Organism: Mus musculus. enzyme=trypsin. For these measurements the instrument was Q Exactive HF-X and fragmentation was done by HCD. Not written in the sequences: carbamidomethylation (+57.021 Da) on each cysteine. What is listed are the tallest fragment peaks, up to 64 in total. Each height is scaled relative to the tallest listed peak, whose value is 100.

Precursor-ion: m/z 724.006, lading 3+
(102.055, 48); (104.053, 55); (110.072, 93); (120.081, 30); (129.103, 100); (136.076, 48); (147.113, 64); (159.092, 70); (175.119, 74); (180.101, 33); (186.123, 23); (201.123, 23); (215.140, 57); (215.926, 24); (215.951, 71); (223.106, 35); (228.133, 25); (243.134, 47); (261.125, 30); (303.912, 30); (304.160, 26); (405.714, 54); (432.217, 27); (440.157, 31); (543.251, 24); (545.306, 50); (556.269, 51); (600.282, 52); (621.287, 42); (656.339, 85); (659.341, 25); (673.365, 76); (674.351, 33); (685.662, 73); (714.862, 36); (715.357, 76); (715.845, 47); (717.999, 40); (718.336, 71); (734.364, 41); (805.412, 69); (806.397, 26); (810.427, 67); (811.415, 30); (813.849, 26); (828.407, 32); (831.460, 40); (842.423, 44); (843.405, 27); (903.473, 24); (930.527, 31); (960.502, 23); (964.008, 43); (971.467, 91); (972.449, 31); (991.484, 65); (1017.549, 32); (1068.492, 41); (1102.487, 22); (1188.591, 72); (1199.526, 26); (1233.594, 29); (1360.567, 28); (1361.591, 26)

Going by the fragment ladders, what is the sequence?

Precursor m/z 724.006, charge 3+, neutral mass 2168.996 Da.

y ions: C-terminus first, starting mass water plus a proton (19.018):
y1 175.119: +156.101 = R
y2 304.160: +129.041 = E
y3 432.217: +128.057 = Q
y4 545.306: +113.089 = L/I
y5 673.365: +128.059 = Q
y6 810.427: +137.062 = H
y(n) 1068.492: +258.065 = unidentified residues
y(n) 1199.526: +131.034 = M
Difference between MH+ and the last y ion: 970.48 = unidentified residues

b ladder (N-terminus first), start = proton (1.007):
b(n) 543.251: +542.244 = unidentified residues
b(n) 656.339: +113.088 = L/I
b(n) 842.423: +186.084 = W
b(n) 971.467: +129.044 = E

Putting the steps together: [542.244]LWEM[258.065]HQLQER. This is not a full sequence. Each L may be isoleucine.

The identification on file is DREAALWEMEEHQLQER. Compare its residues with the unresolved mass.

DREAA weighs 542.245, for the gap of 542.244.
EE weighs 258.085, for the gap of 258.065.
Its calculated mass is 2168.991 Da, and the precursor gives 2168.996.

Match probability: 99%
Fragment annotation: 102.06 (imm E), 104.05 (imm M), 110.07 (imm H), 159.09 (imm W), 175.12 (y1), 304.16 (y2), 405.71 (y6++), 432.22 (y3), 543.25 (b5), 545.31 (y4), 600.28 (y9++), 656.34 (b6), 673.37 (y5), 685.66 (y16+++), 718.00 (p-H2O+++), 718.34 (p-NH3+++), 810.43 (y6), 842.42 (b7), 971.47 (b8), 1068.49 (y8), 1102.49 (b9), 1199.53 (y9), 1360.57 (b11)